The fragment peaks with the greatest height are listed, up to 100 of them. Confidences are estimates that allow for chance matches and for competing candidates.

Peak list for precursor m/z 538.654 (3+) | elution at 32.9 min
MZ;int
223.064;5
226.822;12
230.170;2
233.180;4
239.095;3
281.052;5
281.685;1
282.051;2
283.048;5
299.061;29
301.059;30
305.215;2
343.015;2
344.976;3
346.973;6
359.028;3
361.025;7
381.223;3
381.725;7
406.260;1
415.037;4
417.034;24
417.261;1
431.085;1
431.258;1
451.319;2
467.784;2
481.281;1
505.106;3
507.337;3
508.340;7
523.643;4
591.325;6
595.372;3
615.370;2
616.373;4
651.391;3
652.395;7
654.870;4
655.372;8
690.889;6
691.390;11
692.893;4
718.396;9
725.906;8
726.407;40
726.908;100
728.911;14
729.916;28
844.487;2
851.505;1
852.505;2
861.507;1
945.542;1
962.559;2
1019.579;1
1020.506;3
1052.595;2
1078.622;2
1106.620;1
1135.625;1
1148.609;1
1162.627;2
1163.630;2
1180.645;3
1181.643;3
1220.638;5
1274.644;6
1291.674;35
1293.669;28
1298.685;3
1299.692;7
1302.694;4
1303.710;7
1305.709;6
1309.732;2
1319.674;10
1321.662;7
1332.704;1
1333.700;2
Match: [TMTpro]-TRAEVTGSGK[TMTpro] (confidence 0.90)
Formula: C56[13C]14H122N16[15N]4O22
Calculated monoisotopic mass: 1612.9394 Da
Bond coverage: 8 of 9
Residues whose order the peaks leave open: A3-E4
Assignments:
281.69	b2^2
305.22	cleaved tag
381.73	b4^2
406.26	b1
431.26	b5^2
451.32	y1
508.34	y2
595.37	y3
616.37	b3-17
652.40	y4
844.49	b5-17
852.51	y6
861.51	b5
962.56	b6
1019.58	b7
1052.60	y8
1078.62	a8
1106.62	b8
1163.63	b9

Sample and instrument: The protein sample was treated with trypsin for digestion. Source instrument: Orbitrap Fusion Lumos.